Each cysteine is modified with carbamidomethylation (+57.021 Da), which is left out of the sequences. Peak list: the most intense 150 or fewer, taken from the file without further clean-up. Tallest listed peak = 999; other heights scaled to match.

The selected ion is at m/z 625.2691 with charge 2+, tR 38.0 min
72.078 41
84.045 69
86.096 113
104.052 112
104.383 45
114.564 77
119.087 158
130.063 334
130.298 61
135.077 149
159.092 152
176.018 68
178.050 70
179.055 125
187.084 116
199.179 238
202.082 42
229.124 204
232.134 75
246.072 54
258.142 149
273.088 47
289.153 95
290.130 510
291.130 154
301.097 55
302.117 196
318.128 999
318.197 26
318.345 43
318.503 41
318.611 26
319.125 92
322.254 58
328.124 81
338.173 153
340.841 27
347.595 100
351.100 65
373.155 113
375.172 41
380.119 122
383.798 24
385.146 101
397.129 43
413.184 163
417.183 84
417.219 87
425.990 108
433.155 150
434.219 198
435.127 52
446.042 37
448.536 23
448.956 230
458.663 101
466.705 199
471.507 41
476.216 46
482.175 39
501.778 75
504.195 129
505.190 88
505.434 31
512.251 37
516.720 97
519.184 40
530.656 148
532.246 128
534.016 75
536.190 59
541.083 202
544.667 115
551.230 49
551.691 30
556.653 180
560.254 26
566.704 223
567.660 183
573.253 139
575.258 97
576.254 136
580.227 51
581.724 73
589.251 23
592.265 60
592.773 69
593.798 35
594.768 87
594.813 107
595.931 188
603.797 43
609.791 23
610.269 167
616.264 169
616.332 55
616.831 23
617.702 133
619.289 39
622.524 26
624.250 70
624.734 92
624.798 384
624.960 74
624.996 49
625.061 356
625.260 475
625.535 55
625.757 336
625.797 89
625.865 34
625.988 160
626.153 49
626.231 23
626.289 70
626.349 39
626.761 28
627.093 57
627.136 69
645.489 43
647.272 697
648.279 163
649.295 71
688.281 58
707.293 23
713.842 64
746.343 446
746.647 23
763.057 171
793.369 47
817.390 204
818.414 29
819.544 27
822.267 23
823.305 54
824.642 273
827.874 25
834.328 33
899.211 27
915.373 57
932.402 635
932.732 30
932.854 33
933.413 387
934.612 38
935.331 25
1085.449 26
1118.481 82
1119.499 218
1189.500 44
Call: MWDAVDDQGGR, 0.99
Chemical formula: C51H76N16O19S | Calculated monoisotopic mass: 1248.5193 Da | Mass error: +3.4 ppm | Share of listed intensity explained: 31% | Backbone bonds with an ion: 7 of 10 | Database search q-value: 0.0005 | Species: Haloferax mediterranei | Observed mass: 1248.524 Da | Order not fixed by the main ion series: Q8-R11
Marked peaks:
417.219 → y4
532.246 → y5
647.272 → y6
746.343 → y7
817.390 → y8
932.402 → y9
466.705 → y9(2+)
1118.481 → y10
318.128 → b2
433.155 → b3
504.195 → b4
915.373 → y9-17
551.230 → y10-17(2+)
290.130 → a2
616.264 → p-18(2+)
84.045 → immonium Q-17
104.052 → immonium M
159.092 → immonium W
648.279 → y6+i
933.413 → y9+i

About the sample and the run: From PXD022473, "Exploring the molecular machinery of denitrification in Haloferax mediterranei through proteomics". The biological source of the sample is Haloferax mediterranei ATCC 33500. The sample: strain: R-4 (ATCC 33500); material: membrane fraction (detergent micelles); genotype: wild type; treatment: anaerobic with 50 mM nitrate (denitrifying); time: 6 days anaerobic incubation; medium: 20% salt water with 0.5% yeast extract; extract: Triton X-100 solubilised membrane proteins; method: reversed-phase peptide LC, positive ESI QTOF, Auto MS/MS. Enzyme: trypsin. Fragmentation type: CID.